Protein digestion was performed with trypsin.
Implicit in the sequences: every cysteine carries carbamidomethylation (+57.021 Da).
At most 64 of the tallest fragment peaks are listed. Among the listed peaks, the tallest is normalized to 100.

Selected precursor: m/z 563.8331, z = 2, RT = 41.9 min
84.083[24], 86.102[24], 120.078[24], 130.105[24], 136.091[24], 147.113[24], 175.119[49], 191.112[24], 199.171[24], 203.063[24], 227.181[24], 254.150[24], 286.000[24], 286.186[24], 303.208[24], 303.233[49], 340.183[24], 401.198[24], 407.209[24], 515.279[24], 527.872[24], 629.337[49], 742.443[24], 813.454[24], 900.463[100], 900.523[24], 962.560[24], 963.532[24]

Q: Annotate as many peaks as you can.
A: {"84.083": "imm K-17", "175.119": "y(1)", "227.181": "b(2)", "286.186": "y(2)-17", "303.208": "y(2)", "515.279": "y(4)", "629.337": "y(5)", "742.443": "y(6)", "813.454": "y(7)", "900.463": "y(8)"}

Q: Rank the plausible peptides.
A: {"ILSAINPDKR": 0.99}